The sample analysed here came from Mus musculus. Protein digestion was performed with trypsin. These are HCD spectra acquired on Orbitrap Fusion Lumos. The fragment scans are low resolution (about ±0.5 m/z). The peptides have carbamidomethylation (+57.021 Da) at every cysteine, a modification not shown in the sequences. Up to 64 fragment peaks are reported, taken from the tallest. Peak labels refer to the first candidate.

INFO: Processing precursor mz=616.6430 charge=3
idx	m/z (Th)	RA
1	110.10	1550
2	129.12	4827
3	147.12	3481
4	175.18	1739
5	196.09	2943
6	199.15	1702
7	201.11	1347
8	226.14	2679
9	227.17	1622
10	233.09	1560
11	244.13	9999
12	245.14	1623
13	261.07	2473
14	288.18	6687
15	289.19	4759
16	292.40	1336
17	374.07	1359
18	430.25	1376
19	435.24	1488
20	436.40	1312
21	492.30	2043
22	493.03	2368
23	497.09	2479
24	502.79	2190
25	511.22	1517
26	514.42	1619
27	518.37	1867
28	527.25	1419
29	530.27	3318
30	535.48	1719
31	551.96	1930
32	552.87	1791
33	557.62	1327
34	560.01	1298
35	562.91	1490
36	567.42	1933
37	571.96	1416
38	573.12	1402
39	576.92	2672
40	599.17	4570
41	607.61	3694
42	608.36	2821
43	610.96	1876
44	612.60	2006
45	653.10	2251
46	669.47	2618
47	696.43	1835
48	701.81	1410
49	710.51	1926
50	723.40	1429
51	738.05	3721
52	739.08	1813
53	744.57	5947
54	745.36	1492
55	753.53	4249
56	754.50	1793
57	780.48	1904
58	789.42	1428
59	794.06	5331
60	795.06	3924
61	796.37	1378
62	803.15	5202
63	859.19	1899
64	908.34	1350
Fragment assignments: y1+ at 147.12, y2+ at 244.13, y4+ at 430.25, y5+ at 567.42, y12++ at 669.47, y13++ at 738.05, y14+++ at 530.27, y15++ at 859.19, b2+ at 261.07, b3+ at 374.07, b4+ at 511.22, b9++ at 527.25, b13++ at 753.53, b14++ at 803.15, y1-H2O+ at 129.12, y2-H2O+ at 226.14, b9-H2O++ at 518.37, b13-H2O++ at 744.57, a2+ at 233.09, y10++ or b10++ at 576.92, y6+ or b6+ at 696.43, b14-H2O++ or y14++ at 794.06, p-H2O+++ at 610.96, H immonium at 110.10
Sequence: MELHGKPMEVEHSVPK
ID confidence: 99%
Mods: none | Precursor error: +0.1 ppm | Intensity explained: 47% | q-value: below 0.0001 | Precursor neutral mass: 1846.907 Da | Residues whose order the peaks leave open: G5-E9, V10-E11